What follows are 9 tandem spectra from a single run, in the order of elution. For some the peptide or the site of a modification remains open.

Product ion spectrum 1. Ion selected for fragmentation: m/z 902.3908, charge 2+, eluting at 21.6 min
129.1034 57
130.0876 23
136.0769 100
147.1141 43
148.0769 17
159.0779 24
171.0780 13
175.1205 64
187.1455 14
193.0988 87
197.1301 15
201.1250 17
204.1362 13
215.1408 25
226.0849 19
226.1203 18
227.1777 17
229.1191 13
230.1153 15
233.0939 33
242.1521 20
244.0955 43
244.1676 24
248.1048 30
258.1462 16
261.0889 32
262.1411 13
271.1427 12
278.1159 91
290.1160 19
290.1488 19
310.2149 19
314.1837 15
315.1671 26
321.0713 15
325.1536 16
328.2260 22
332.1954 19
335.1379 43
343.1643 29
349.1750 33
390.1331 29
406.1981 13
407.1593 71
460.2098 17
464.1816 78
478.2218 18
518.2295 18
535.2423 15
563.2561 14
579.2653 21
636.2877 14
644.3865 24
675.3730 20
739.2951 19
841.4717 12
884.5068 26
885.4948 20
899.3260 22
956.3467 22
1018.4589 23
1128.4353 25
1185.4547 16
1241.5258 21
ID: unidentified

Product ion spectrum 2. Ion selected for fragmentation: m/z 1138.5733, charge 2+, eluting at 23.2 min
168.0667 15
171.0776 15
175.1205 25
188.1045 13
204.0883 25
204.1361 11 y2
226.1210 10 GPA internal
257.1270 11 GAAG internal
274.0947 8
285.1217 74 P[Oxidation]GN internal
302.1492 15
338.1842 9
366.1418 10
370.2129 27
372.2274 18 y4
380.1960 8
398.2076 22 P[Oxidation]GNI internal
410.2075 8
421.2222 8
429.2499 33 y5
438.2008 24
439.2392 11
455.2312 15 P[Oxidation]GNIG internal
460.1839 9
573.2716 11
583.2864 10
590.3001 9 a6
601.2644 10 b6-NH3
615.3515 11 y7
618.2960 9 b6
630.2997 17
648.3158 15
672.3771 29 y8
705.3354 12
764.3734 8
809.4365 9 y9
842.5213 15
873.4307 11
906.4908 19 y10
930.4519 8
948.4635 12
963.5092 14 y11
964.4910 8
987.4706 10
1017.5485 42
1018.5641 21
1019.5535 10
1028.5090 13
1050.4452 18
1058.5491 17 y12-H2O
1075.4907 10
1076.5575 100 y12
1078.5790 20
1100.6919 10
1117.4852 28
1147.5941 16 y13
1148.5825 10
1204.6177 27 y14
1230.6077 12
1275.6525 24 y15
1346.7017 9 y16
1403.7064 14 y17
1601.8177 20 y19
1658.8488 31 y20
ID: GYP[Oxidation]GNIGPTGAAGAP[Oxidation]GPHGSVGPAGK [more likely than not, 70%]

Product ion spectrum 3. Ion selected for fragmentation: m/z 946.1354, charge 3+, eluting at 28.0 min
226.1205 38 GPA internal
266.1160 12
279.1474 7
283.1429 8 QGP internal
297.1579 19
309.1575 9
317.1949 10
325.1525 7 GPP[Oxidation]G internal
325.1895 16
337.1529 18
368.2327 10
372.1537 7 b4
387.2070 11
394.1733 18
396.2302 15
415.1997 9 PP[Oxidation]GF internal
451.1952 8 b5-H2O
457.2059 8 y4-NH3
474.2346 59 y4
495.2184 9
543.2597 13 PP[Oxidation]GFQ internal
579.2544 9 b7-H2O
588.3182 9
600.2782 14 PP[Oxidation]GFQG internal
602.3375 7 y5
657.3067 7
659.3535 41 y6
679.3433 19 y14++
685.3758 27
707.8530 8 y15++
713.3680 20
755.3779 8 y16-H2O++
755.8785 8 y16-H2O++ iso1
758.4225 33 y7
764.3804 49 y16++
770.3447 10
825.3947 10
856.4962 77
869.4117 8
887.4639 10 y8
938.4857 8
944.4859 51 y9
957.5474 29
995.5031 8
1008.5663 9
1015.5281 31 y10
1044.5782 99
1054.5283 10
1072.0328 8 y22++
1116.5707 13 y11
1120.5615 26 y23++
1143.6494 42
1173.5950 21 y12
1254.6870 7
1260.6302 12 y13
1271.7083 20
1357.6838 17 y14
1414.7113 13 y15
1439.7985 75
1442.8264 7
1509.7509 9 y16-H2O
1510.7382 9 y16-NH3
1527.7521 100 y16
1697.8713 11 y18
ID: GEQGPAGPP[Oxidation]GFQGLP[Oxidation]GPSGTAGEVGKP[Oxidation]GER [more likely than not, 70%]

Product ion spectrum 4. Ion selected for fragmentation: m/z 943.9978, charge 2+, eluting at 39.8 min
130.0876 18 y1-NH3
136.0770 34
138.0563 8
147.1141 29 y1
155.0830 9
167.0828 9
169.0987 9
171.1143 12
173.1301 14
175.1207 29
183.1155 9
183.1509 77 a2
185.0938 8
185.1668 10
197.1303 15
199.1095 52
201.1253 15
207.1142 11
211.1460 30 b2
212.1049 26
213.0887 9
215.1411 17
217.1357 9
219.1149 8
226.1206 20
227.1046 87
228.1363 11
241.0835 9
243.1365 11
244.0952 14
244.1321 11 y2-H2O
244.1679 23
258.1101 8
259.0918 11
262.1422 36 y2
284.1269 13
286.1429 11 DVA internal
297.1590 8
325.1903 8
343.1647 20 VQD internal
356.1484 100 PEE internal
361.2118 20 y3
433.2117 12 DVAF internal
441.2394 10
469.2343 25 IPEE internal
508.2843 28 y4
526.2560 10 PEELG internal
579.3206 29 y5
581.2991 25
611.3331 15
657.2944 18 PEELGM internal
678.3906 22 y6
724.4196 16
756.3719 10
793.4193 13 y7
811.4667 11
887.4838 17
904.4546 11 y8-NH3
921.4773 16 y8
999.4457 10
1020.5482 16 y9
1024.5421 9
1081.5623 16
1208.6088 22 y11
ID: PIPEELGMVQDVAFVDK [almost certain, 99%]

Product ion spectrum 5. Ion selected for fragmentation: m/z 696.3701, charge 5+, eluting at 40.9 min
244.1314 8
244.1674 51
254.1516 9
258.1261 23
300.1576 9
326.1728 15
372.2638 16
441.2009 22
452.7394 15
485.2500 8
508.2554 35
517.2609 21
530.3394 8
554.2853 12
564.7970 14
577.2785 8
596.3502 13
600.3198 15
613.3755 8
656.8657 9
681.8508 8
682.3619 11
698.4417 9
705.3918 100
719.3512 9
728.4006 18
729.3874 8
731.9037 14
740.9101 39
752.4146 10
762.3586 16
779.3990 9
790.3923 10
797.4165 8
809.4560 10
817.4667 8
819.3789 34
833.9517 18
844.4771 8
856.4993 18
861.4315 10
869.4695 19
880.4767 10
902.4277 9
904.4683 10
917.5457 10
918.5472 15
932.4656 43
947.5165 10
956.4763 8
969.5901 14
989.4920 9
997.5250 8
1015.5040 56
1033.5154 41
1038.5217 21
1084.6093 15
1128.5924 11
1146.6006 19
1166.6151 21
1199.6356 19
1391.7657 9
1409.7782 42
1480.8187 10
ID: no peptide assigned

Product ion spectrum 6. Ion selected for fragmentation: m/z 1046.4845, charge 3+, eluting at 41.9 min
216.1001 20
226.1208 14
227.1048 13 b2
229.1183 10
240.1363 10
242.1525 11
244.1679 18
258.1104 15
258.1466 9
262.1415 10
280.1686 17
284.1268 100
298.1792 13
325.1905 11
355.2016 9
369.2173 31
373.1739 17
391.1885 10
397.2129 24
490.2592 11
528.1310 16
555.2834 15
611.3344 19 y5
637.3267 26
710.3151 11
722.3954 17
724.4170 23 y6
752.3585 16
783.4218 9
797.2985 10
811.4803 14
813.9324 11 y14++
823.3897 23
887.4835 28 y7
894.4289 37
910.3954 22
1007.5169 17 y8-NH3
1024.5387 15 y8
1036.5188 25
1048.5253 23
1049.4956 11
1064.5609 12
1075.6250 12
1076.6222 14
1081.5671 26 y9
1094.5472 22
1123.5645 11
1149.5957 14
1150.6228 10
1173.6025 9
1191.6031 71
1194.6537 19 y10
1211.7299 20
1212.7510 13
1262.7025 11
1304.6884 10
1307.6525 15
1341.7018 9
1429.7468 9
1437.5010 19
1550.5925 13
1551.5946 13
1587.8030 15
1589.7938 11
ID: PEAEAM[Oxidation]C[Carbamidomethyl]TSFQENPTSFLGHYLHEVAR [highly likely, 85%]

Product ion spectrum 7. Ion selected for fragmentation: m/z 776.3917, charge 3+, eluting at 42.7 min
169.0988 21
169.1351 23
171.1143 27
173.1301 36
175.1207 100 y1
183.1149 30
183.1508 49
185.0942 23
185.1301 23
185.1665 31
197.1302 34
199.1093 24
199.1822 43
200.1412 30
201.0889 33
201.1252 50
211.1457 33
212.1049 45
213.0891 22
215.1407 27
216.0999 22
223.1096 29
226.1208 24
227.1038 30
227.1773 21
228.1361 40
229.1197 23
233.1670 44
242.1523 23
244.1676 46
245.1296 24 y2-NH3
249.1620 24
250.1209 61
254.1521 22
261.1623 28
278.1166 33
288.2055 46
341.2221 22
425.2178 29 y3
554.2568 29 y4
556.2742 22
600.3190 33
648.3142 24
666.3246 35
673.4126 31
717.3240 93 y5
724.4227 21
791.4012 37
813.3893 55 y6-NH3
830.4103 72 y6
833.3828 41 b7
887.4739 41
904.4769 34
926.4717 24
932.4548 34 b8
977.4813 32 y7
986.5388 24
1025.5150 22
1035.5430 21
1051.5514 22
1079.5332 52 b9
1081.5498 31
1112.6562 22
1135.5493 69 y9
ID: [Carbamidomethyl]-NFAEAKDVFLGTFLYEYSR [less likely, 15%]; NFAE[Carbamidomethyl]AKDVFLGTFLYEYSR [less likely, 15%]; NFAEAKD[Carbamidomethyl]VFLGTFLYEYSR [less likely, 15%]; NFAEAK[Carbamidomethyl]DVFLGTFLYEYSR [less likely, 15%]
The site of the modification is ambiguous.

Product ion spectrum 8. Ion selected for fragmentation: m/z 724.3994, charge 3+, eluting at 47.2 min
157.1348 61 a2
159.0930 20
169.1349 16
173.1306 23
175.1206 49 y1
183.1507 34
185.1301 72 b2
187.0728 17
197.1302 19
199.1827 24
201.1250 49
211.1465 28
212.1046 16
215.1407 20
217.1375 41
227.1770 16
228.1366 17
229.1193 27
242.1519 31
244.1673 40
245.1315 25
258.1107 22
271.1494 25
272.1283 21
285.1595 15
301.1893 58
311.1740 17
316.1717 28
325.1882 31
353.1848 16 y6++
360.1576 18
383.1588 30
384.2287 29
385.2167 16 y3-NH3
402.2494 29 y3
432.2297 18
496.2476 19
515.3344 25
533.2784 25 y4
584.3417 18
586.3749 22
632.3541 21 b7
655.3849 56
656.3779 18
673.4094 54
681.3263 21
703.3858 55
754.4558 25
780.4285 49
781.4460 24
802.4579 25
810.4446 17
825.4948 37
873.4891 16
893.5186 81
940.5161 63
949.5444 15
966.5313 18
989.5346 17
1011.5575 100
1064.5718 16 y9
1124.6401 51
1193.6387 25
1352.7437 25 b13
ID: LAAAFSAYTPLFVLTAMNIR via the M+1 peak [less likely, 30%]; RPGEATAASSEIKALQQTRR via the M+1 peak [less likely, 5%]
Different peptides fit this precursor.

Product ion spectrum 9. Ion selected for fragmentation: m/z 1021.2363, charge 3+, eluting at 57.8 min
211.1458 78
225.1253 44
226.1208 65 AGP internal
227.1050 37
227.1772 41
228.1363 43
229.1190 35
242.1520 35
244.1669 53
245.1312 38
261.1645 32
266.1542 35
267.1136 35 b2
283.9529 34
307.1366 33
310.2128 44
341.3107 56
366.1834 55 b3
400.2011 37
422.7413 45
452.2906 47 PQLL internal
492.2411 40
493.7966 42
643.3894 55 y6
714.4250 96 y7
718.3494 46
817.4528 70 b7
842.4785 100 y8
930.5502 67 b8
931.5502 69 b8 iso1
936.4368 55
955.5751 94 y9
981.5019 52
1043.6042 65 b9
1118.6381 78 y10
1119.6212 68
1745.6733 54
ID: EHVPQLLLLLMAGPSEDVYLQAANALVR via the M+1 peak [highly likely, 90%]

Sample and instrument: Organisms in this study: Rattus norvegicus and Cavia porcellus. Digestion: trypsin. MS/MS on Q Exactive, fragmentation by HCD.